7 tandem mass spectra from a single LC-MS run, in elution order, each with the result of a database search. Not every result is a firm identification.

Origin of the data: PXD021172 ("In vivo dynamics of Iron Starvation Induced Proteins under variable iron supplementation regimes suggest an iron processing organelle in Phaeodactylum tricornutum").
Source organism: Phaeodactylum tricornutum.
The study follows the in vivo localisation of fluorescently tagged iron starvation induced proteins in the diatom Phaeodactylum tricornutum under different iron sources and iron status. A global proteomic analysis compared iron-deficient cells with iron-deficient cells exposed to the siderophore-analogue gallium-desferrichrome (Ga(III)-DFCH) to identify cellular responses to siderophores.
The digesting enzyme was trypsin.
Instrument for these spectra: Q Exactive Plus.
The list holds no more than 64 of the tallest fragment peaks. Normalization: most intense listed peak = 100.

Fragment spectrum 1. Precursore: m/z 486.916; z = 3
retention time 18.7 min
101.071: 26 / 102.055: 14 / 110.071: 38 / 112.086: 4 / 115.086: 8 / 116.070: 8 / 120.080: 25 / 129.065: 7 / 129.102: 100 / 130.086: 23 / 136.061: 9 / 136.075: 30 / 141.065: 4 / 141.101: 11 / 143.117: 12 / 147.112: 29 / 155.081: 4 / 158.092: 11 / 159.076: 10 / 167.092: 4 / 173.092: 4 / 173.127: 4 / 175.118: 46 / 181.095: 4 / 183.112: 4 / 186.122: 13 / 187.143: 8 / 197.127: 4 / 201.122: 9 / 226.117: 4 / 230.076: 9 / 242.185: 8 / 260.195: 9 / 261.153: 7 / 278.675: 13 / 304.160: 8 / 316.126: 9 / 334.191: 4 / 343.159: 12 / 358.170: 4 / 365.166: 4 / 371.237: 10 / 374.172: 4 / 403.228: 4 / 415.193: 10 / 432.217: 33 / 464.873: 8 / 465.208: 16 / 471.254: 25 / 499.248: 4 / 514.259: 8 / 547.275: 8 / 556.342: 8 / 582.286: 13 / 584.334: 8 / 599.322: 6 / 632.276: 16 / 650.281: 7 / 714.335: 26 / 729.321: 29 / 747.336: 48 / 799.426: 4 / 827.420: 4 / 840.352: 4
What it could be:
1) IKNDIQPW[Dioxidation]QER, 90%
Chemical formula: C63H99N19O21; Share of listed intensity explained: 38%; Cleavages seen: 8 of 10
Fragment assignments:
101.071: 26 <Q immonium> / 102.055: 14 <E immonium> / 110.071: 38 <?> / 112.086: 4 <R-NH3 immonium> / 115.086: 8 <?> / 116.070: 8 <?> / 120.080: 25 <?> / 129.065: 7 <?> / 129.102: 100 <?> / 130.086: 23 <?> / 136.061: 9 <?> / 136.075: 30 <?> / 141.065: 4 <?> / 141.101: 11 <?> / 143.117: 12 <?> / 147.112: 29 <?> / 155.081: 4 <?> / 158.092: 11 <y_1-NH3> / 159.076: 10 <?> / 167.092: 4 <?> / 173.092: 4 <?> / 173.127: 4 <?> / 175.118: 46 <y_1> / 181.095: 4 <?> / 183.112: 4 <?> / 186.122: 13 <?> / 187.143: 8 <?> / 197.127: 4 <?> / 201.122: 9 <?> / 226.117: 4 <?> / 230.076: 9 <?> / 242.185: 8 <b_2> / 260.195: 9 <?> / 261.153: 7 <?> / 278.675: 13 <?> / 304.160: 8 <y_2> / 316.126: 9 <?> / 334.191: 4 <?> / 343.159: 12 <NDI internal> / 358.170: 4 <KND internal> / 365.166: 4 <y_5-H2O^2> / 371.237: 10 <?> / 374.172: 4 <y_5^2> / 403.228: 4 <?> / 415.193: 10 <y_3-NH3> / 432.217: 33 <y_3> / 464.873: 8 <?> / 465.208: 16 <?> / 471.254: 25 <b_4> / 499.248: 4 <?> / 514.259: 8 <b_8^2> / 547.275: 8 <?> / 556.342: 8 <a_5> / 582.286: 13 <?> / 584.334: 8 <b_5> / 599.322: 6 <?> / 632.276: 16 <y_4-H2O> / 650.281: 7 <y_4> / 714.335: 26 <?> / 729.321: 29 <y_5-H2O> / 747.336: 48 <y_5> / 799.426: 4 <?> / 827.420: 4 <?> / 840.352: 4 <?>

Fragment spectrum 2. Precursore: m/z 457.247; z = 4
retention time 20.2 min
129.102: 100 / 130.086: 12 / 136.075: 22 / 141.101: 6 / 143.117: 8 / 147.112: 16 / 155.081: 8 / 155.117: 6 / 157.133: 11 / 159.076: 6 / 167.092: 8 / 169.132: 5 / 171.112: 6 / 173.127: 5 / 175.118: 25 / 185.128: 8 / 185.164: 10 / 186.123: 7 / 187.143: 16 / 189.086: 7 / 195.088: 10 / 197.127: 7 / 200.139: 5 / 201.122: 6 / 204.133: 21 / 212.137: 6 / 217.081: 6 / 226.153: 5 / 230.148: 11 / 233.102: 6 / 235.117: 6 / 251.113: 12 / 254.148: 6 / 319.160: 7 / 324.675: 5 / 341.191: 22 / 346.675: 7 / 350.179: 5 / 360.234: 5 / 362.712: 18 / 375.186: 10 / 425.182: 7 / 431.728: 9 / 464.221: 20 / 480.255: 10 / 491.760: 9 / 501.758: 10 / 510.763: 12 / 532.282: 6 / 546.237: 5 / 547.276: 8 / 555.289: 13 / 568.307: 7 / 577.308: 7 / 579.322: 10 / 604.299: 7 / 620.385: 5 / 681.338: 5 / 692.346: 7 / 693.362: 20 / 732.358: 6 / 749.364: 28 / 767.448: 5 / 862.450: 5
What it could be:
1) TKPH[Oxidation]VNIGTIGHVDHGK, 60%
2) TKP[Oxidation]HVNIGTIGHVDHGK, 15%
Fragment assignments, assuming the first:
129.102: 100 <y_1-H2O> / 130.086: 12 <y_1-NH3> / 136.075: 22 <?> / 141.101: 6 <?> / 143.117: 8 <?> / 147.112: 16 <y_1> / 155.081: 8 <?> / 155.117: 6 <?> / 157.133: 11 <?> / 159.076: 6 <?> / 167.092: 8 <?> / 169.132: 5 <?> / 171.112: 6 <?> / 173.127: 5 <?> / 175.118: 25 <?> / 185.128: 8 <?> / 185.164: 10 <?> / 186.123: 7 <y_2-H2O> / 187.143: 16 <?> / 189.086: 7 <?> / 195.088: 10 <?> / 197.127: 7 <?> / 200.139: 5 <?> / 201.122: 6 <?> / 204.133: 21 <y_2> / 212.137: 6 <b_2-H2O> / 217.081: 6 <?> / 226.153: 5 <?> / 230.148: 11 <b_2> / 233.102: 6 <?> / 235.117: 6 <?> / 251.113: 12 <?> / 254.148: 6 <?> / 319.160: 7 <?> / 324.675: 5 <?> / 341.191: 22 <y_3> / 346.675: 7 <y_6^2> / 350.179: 5 <PH[Oxidation]V internal> / 360.234: 5 <?> / 362.712: 18 <?> / 375.186: 10 <y_7^2> / 425.182: 7 <?> / 431.728: 9 <y_8^2> / 464.221: 20 <PH[Oxidation]VN internal> / 480.255: 10 <b_4> / 491.760: 9 <?> / 501.758: 10 <y_10-H2O^2> / 510.763: 12 <y_10^2> / 532.282: 6 <?> / 546.237: 5 <?> / 547.276: 8 <?> / 555.289: 13 <y_5> / 568.307: 7 <?> / 577.308: 7 <PH[Oxidation]VNI internal> / 579.322: 10 <b_5> / 604.299: 7 <?> / 620.385: 5 <?> / 681.338: 5 <?> / 692.346: 7 <y_6> / 693.362: 20 <b_6> / 732.358: 6 <?> / 749.364: 28 <y_7> / 767.448: 5 <?> / 862.450: 5 <y_8>

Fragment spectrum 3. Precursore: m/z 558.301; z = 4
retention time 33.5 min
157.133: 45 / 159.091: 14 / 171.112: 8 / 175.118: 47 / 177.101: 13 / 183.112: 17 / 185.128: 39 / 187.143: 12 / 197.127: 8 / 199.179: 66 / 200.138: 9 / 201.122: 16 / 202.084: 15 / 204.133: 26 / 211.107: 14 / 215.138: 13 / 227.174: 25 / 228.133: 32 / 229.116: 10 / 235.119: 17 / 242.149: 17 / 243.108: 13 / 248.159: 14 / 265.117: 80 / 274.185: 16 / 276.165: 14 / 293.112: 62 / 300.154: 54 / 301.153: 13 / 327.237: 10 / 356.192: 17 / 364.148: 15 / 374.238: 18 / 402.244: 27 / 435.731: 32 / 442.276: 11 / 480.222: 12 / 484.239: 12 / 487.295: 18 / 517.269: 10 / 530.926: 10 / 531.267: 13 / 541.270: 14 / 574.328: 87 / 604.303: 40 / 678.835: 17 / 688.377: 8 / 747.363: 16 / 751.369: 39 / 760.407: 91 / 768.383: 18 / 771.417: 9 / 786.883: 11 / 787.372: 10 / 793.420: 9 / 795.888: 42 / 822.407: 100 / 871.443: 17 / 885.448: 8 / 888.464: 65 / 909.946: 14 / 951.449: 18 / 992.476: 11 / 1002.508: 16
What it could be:
1) ILALDLPHGGHLSHGYQTATK selected as M+1, 90%
Chemical formula: C100H157N29O29; Share of listed intensity explained: 19%; Cleavages seen: 8 of 20
Fragment assignments:
157.133: 45 <?> / 159.091: 14 <?> / 171.112: 8 <?> / 175.118: 47 <?> / 177.101: 13 <?> / 183.112: 17 <?> / 185.128: 39 <?> / 187.143: 12 <?> / 197.127: 8 <?> / 199.179: 66 <a_2> / 200.138: 9 <?> / 201.122: 16 <?> / 202.084: 15 <?> / 204.133: 26 <?> / 211.107: 14 <?> / 215.138: 13 <?> / 227.174: 25 <b_2> / 228.133: 32 <?> / 229.116: 10 <?> / 235.119: 17 <?> / 242.149: 17 <?> / 243.108: 13 <?> / 248.159: 14 <y_2> / 265.117: 80 <?> / 274.185: 16 <?> / 276.165: 14 <?> / 293.112: 62 <?> / 300.154: 54 <ALD internal> / 301.153: 13 <?> / 327.237: 10 <?> / 356.192: 17 <?> / 364.148: 15 <?> / 374.238: 18 <?> / 402.244: 27 <?> / 435.731: 32 <?> / 442.276: 11 <?> / 480.222: 12 <?> / 484.239: 12 <?> / 487.295: 18 <?> / 517.269: 10 <?> / 530.926: 10 <y_15^3> / 531.267: 13 <?> / 541.270: 14 <?> / 574.328: 87 <?> / 604.303: 40 <?> / 678.835: 17 <y_13^2> / 688.377: 8 <?> / 747.363: 16 <y_14^2> / 751.369: 39 <?> / 760.407: 91 <?> / 768.383: 18 <y_7> / 771.417: 9 <?> / 786.883: 11 <y_15-H2O^2> / 787.372: 10 <y_15-NH3^2> / 793.420: 9 <?> / 795.888: 42 <y_15^2> / 822.407: 100 <?> / 871.443: 17 <?> / 885.448: 8 <?> / 888.464: 65 <?> / 909.946: 14 <y_17^2> / 951.449: 18 <?> / 992.476: 11 <y_9> / 1002.508: 16 <?>

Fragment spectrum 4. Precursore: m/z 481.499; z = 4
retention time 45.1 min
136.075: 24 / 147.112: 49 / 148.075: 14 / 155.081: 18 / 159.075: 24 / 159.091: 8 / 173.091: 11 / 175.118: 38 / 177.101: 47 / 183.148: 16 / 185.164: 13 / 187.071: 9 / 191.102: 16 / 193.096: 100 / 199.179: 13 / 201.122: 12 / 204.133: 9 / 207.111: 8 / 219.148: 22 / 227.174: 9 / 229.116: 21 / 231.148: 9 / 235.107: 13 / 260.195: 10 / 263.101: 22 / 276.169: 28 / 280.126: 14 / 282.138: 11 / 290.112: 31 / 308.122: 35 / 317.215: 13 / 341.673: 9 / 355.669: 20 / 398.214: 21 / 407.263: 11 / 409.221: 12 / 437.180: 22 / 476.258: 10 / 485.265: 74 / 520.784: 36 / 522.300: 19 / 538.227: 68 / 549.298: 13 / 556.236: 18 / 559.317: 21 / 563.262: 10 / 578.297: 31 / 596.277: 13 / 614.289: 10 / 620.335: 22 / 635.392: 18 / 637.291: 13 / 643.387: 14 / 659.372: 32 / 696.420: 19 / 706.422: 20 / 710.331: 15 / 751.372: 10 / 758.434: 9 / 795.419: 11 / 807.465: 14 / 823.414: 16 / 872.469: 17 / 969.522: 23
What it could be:
1) [Carbamidomethyl]-YSFTVIDAPGHRDFIK, 70%
Fragment assignments:
136.075: 24 <Y immonium> / 147.112: 49 <y_1> / 148.075: 14 <?> / 155.081: 18 <PG internal> / 159.075: 24 <DA-CO internal> / 159.091: 8 <?> / 173.091: 11 <?> / 175.118: 38 <?> / 177.101: 47 <?> / 183.148: 16 <?> / 185.164: 13 <?> / 187.071: 9 <DA internal> / 191.102: 16 <?> / 193.096: 100 <a_1> / 199.179: 13 <?> / 201.122: 12 <TV internal> / 204.133: 9 <y_3^2> / 207.111: 8 <SF-CO internal> / 219.148: 22 <?> / 227.174: 9 <?> / 229.116: 21 <ID internal> / 231.148: 9 <?> / 235.107: 13 <SF internal> / 260.195: 10 <y_2> / 263.101: 22 <DF internal> / 276.169: 28 <?> / 280.126: 14 <a_2> / 282.138: 11 <?> / 290.112: 31 <b_2-H2O> / 308.122: 35 <b_2> / 317.215: 13 <?> / 341.673: 9 <?> / 355.669: 20 <?> / 398.214: 21 <?> / 407.263: 11 <y_3> / 409.221: 12 <?> / 437.180: 22 <b_3-H2O> / 476.258: 10 <y_8-H2O^2> / 485.265: 74 <y_8^2> / 520.784: 36 <y_9^2> / 522.300: 19 <?> / 538.227: 68 <b_4-H2O> / 549.298: 13 <?> / 556.236: 18 <b_4> / 559.317: 21 <?> / 563.262: 10 <PGHRD internal> / 578.297: 31 <y_10^2> / 596.277: 13 <?> / 614.289: 10 <b_11-H2O^2> / 620.335: 22 <?> / 635.392: 18 <?> / 637.291: 13 <b_5-H2O> / 643.387: 14 <?> / 659.372: 32 <?> / 696.420: 19 <?> / 706.422: 20 <?> / 710.331: 15 <PGHRDF internal> / 751.372: 10 <?> / 758.434: 9 <?> / 795.419: 11 <?> / 807.465: 14 <?> / 823.414: 16 <?> / 872.469: 17 <y_7> / 969.522: 23 <y_8>

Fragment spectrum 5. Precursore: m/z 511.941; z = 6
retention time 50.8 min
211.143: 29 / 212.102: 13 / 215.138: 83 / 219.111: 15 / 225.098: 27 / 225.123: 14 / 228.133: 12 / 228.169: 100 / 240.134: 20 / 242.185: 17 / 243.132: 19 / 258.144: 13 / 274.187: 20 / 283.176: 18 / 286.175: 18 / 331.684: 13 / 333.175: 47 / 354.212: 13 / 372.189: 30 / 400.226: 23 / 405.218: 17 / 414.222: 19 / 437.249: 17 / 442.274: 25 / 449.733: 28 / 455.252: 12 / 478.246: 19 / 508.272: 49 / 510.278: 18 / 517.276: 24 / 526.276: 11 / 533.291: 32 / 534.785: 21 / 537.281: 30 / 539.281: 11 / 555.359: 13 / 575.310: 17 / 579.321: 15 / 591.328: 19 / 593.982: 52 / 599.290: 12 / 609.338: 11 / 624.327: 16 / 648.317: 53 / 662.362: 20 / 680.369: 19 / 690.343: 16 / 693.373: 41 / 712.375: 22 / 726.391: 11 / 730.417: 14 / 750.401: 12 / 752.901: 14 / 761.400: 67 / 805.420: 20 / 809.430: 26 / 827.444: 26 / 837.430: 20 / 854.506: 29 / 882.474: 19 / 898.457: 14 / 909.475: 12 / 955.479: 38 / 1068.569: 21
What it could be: unknown

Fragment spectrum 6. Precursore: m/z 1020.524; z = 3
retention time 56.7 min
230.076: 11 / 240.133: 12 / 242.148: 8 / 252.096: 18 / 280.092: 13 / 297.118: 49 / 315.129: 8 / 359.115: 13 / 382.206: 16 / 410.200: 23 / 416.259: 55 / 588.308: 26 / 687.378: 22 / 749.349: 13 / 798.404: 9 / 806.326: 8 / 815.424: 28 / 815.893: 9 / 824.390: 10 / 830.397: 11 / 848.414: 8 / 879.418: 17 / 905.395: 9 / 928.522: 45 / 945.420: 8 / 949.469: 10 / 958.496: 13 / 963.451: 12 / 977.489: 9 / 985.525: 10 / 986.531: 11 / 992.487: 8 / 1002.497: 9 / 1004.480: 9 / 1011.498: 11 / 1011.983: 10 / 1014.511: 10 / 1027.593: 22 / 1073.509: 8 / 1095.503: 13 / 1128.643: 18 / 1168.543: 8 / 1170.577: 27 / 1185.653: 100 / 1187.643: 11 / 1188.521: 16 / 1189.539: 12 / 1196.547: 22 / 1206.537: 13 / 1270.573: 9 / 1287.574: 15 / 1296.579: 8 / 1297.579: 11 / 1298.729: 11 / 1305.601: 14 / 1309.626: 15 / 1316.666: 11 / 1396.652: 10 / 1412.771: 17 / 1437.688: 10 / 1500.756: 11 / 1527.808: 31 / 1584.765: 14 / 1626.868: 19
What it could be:
1) E[Carbamidomethyl]QIEKYDQDVKVDNIGTVLQVGDGIAR, 45%
2) [Carbamidomethyl]-EQIEKYDQDVKVDNIGTVLQVGDGIAR, 25%
Fragment assignments, assuming the first:
230.076: 11 <DN internal> / 240.133: 12 <?> / 242.148: 8 <QI internal> / 252.096: 18 <?> / 280.092: 13 <?> / 297.118: 49 <b_2-H2O> / 315.129: 8 <b_2> / 359.115: 13 <?> / 382.206: 16 <?> / 410.200: 23 <b_3-H2O> / 416.259: 55 <y_4> / 588.308: 26 <y_6> / 687.378: 22 <y_7> / 749.349: 13 <?> / 798.404: 9 <y_8-NH3> / 806.326: 8 <?> / 815.424: 28 <y_8> / 815.893: 9 <b_13-NH3^2> / 824.390: 10 <b_13^2> / 830.397: 11 <b_6-H2O> / 848.414: 8 <b_6> / 879.418: 17 <?> / 905.395: 9 <?> / 928.522: 45 <y_9> / 945.420: 8 <b_7-H2O> / 949.469: 10 <?> / 958.496: 13 <y_26^3> / 963.451: 12 <b_7> / 977.489: 9 <?> / 985.525: 10 <?> / 986.531: 11 <?> / 992.487: 8 <?> / 1002.497: 9 <?> / 1004.480: 9 <?> / 1011.498: 11 <?> / 1011.983: 10 <?> / 1014.511: 10 <parent-H2O^3> / 1027.593: 22 <y_10> / 1073.509: 8 <b_8-H2O> / 1095.503: 13 <?> / 1128.643: 18 <y_11> / 1168.543: 8 <?> / 1170.577: 27 <?> / 1185.653: 100 <y_12> / 1187.643: 11 <?> / 1188.521: 16 <b_9-H2O> / 1189.539: 12 <?> / 1196.547: 22 <?> / 1206.537: 13 <b_9> / 1270.573: 9 <?> / 1287.574: 15 <b_10-H2O> / 1296.579: 8 <?> / 1297.579: 11 <?> / 1298.729: 11 <y_13> / 1305.601: 14 <b_10> / 1309.626: 15 <?> / 1316.666: 11 <y_24^2> / 1396.652: 10 <?> / 1412.771: 17 <y_14> / 1437.688: 10 <?> / 1500.756: 11 <?> / 1527.808: 31 <y_15> / 1584.765: 14 <?> / 1626.868: 19 <y_16>

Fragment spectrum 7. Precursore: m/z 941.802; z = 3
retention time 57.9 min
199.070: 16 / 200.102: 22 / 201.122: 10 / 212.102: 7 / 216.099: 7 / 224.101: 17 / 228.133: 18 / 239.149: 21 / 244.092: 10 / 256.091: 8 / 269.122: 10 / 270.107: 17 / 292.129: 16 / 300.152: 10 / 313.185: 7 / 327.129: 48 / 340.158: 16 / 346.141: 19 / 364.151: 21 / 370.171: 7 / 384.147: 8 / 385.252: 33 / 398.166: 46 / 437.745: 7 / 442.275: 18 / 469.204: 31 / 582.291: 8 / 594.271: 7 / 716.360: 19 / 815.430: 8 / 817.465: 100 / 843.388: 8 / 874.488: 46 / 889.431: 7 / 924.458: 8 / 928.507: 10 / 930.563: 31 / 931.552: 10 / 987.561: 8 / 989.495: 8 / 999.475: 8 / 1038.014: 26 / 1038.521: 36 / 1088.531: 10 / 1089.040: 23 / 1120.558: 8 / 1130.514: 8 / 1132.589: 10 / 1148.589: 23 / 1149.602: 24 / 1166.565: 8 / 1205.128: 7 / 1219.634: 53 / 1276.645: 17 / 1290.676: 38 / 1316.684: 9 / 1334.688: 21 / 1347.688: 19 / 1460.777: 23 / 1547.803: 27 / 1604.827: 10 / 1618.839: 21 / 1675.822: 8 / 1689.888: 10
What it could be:
1) ESAGAALD[Carbamidomethyl]AYQAASGIASSDLPPTHPIR, 40%
Fragment assignments:
199.070: 16 <b_2-H2O> / 200.102: 22 <QA internal> / 201.122: 10 <?> / 212.102: 7 <?> / 216.099: 7 <SAG internal> / 224.101: 17 <?> / 228.133: 18 <?> / 239.149: 21 <?> / 244.092: 10 <D[Carbamidomethyl]A internal> / 256.091: 8 <?> / 269.122: 10 <?> / 270.107: 17 <b_3-H2O> / 292.129: 16 <YQ internal> / 300.152: 10 <?> / 313.185: 7 <GAAL internal> / 327.129: 48 <b_4-H2O> / 340.158: 16 <?> / 346.141: 19 <?> / 364.151: 21 <?> / 370.171: 7 <?> / 384.147: 8 <?> / 385.252: 33 <y_3> / 398.166: 46 <b_5-H2O> / 437.745: 7 <?> / 442.275: 18 <?> / 469.204: 31 <b_6-H2O> / 582.291: 8 <b_7-H2O> / 594.271: 7 <?> / 716.360: 19 <?> / 815.430: 8 <?> / 817.465: 100 <y_7> / 843.388: 8 <b_9> / 874.488: 46 <?> / 889.431: 7 <?> / 924.458: 8 <?> / 928.507: 10 <?> / 930.563: 31 <y_8> / 931.552: 10 <?> / 987.561: 8 <?> / 989.495: 8 <?> / 999.475: 8 <?> / 1038.014: 26 <?> / 1038.521: 36 <?> / 1088.531: 10 <?> / 1089.040: 23 <?> / 1120.558: 8 <?> / 1130.514: 8 <?> / 1132.589: 10 <y_10> / 1148.589: 23 <?> / 1149.602: 24 <?> / 1166.565: 8 <?> / 1205.128: 7 <?> / 1219.634: 53 <y_11> / 1276.645: 17 <?> / 1290.676: 38 <y_12> / 1316.684: 9 <?> / 1334.688: 21 <?> / 1347.688: 19 <y_27^2> / 1460.777: 23 <y_14> / 1547.803: 27 <y_15> / 1604.827: 10 <?> / 1618.839: 21 <y_16> / 1675.822: 8 <?> / 1689.888: 10 <y_17>